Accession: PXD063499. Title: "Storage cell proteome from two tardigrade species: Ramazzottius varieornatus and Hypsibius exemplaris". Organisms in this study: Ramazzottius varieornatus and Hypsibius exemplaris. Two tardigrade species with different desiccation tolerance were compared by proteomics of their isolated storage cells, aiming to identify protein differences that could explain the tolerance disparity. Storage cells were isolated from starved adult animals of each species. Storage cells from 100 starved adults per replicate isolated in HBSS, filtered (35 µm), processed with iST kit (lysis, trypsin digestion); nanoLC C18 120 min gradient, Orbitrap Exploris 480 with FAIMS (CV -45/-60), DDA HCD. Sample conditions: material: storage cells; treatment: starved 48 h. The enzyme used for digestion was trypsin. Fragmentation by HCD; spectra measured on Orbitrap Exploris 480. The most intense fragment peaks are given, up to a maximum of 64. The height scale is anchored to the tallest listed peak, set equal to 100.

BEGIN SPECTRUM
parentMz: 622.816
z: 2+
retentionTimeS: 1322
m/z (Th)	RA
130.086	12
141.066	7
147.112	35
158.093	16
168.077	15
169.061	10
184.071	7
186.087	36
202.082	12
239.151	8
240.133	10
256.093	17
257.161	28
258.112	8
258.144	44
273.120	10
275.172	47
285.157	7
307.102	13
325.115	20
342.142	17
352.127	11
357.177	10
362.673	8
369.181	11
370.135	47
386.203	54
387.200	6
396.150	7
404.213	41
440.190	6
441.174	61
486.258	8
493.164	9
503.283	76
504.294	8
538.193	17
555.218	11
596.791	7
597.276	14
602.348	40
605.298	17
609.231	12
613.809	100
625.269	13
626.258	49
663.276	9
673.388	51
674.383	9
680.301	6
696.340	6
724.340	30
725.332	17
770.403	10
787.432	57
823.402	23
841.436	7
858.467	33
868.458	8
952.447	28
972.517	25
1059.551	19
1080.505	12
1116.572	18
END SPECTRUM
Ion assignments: 130.086: y1-17, 147.112: y1, 158.093: a2, 168.077: b2-18, 169.061: b2-17, 184.071: int SN-18, 186.087: b2, 202.082: int SN, 256.093: b3-17, 257.161: y2-18, 258.144: y2-17, 273.120: b3, 275.172: y2, 285.157: int NAV, 357.177: int VEQ, 370.135: b4-17, 386.203: y3-18, 404.213: y3, 440.190: b5-18, 441.174: b5-17, 486.258: y4-17, 503.283: y4, 555.218: b6-17, 602.348: y5, 613.809: prec-18^2, 625.269: b7-18, 626.258: b7-17, 673.388: y6, 724.340: b8-18, 770.403: y7-17, 787.432: y7, 823.402: b9-18, 841.436: y8-17, 858.467: y8, 952.447: b10-18, 972.517: y9, 1059.551: y10, 1080.505: b11-18, 1116.572: y11
Candidate sequences:
  QGSNANAVVEQK [99%]
Modified residues: none
Explained intensity: 81%
Bonds covered: 11 of 11
Taxon: Ramazzottius varieornatus
Precursor neutral mass: 1243.617 Da